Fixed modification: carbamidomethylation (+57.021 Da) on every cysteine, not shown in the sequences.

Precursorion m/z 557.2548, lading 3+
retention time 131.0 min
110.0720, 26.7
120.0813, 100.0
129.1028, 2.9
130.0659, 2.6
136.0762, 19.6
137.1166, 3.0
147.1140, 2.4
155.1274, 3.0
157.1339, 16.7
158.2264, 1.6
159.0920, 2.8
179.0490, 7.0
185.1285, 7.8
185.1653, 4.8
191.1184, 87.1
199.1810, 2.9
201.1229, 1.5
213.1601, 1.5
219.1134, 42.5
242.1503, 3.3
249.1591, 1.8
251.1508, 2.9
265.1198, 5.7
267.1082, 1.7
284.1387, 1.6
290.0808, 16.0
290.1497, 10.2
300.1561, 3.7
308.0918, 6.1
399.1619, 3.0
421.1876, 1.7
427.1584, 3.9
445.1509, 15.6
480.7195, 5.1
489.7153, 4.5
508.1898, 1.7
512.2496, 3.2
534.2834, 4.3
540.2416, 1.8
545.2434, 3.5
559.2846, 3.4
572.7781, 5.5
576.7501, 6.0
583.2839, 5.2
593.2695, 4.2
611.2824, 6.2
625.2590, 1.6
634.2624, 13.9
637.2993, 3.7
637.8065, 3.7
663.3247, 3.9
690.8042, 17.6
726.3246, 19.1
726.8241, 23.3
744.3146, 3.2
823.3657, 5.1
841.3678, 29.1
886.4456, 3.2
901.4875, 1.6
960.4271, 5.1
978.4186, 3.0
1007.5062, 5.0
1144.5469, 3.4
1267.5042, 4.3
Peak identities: 179.0490 y(1) +C, 308.0918 y(2) +E, 445.1509 y(3) +H, 744.3146 y(5) +WL, 841.3678 y(6) +P, 421.1876 y(6) 2+, 978.4186 y(7) +H, 489.7153 y(7) 2+, 576.7501 y(9) 2+ +SS, 634.2624 y(10) 2+ +D, 690.8042 y(11) 2+ +I, 726.3246 y(12) 2+ +A, 219.1134 b(2) +AF, 290.1497 b(3) +A, 290.0808 y(2)-H2O, 625.2590 y(10)-H2O 2+, 191.1184 a(2), 157.1339 int. AI-CO, 185.1285 int. AI, 251.1508 int. LH, 267.1082 int. HE, 284.1387 int. PW, 300.1561 int. AID, 427.1584 int. DSSH, 534.2834 int. HPWL, 663.3247 int. PWLHE, 110.0720 imm H, 120.0813 imm F, 159.0920 imm W, 726.8241 y(12) 2+ iso1
Candidate sequences:
* AFAIDSSHPWLHEC: near certain
Mods: only the fixed ones; Formula: C75H104N20O22S; Precursor error: +4.2 ppm; Share of listed intensity explained: 78%; Cleavages seen: 10 of 13; Source protein: N-alpha-acetyltransferase 15, NatA auxiliary subunit (NAA15, Q9BXJ9); Protein positions: 698-711; Measured neutral mass: 1668.743 Da; Order not fixed by the main ion series: A1-F2, W10-L11

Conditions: The sample analysed here came from Homo sapiens. Tissue lysates mixed with a heavy-labelled super-SILAC cell line mix, digested, mostly fractionated (e.g. into several fractions per sample) or run single-shot; LC-MS/MS on a Q Exactive. The spectra were recorded with HCD fragmentation.